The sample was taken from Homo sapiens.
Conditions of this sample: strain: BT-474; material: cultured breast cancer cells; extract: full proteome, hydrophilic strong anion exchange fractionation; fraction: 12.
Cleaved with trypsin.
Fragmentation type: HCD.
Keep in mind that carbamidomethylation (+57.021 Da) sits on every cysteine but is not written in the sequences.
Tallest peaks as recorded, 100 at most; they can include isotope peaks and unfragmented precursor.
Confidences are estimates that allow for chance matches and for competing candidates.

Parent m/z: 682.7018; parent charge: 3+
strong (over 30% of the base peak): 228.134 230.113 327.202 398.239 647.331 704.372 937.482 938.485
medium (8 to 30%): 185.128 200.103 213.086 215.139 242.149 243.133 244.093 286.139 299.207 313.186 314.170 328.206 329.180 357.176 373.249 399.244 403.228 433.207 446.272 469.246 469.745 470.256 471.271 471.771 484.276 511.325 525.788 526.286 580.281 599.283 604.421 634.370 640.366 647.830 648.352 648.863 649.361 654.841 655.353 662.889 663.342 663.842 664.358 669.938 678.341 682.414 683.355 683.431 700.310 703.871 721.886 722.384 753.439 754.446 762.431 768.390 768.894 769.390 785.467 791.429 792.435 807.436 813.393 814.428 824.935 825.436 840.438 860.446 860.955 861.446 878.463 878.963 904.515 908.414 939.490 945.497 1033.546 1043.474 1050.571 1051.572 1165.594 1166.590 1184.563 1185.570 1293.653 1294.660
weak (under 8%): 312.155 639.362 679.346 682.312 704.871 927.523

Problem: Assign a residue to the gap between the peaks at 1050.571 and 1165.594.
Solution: The match is aspartate (D): gap 115.023, residue mass 115.027.

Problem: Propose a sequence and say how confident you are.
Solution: [Carbamyl]-IAVALEIGADLPSNHVIDR - secure, 99%

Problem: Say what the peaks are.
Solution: 403.228 is y3, 639.362 is y5, 840.438 is y7, 937.482 is y8, 469.246 is y8^2, 1050.571 is y9, 525.788 is y9^2, 1165.594 is y10, 1293.653 is y12, 647.331 is y12^2, 703.871 is y13^2, 768.390 is y14^2, 824.935 is y15^2, 860.446 is y16^2, 945.497 is y18^2, 228.134 is b2, 327.202 is b3, 398.239 is b4, 511.325 is b5, 640.366 is b6, 1033.546 is y9-NH3, 299.207 is a3, 185.128 is int(AL), 215.139 is int(LE-CO), 242.149 is int(AVA), 243.133 is int(LE), 244.093 is int(GAD), 314.170 is int(ALE), 357.176 is int(IGAD), 328.206 is b3 iso1, 399.244 is b4 iso1, 469.745 is y8^2 iso1, 526.286 is y9^2 iso1, 647.830 is y12^2 iso1, 704.372 is y13^2 iso1, 704.871 is y13^2 iso2, 768.894 is y14^2 iso1, 769.390 is y14^2 iso2, 825.436 is y15^2 iso1, 860.955 is y16^2 iso1, 938.485 is y8 iso1, 939.490 is y8 iso2, 1051.572 is y9 iso1, 1166.590 is y10 iso1, 1294.660 is y12 iso1

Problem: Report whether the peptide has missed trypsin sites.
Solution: Missed cleavages: none.

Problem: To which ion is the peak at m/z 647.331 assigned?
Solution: It is y12^2 at m/z 647.331: the last 12 residues (GADLPSNHVIDR), charge 2+.

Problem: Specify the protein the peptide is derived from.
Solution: Protein arginine N-methyltransferase 5 (PRMT5, O14744), residues 202 to 220.

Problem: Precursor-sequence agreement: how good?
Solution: The mass error is -3.4 ppm, as the calculated m/z is 682.7041.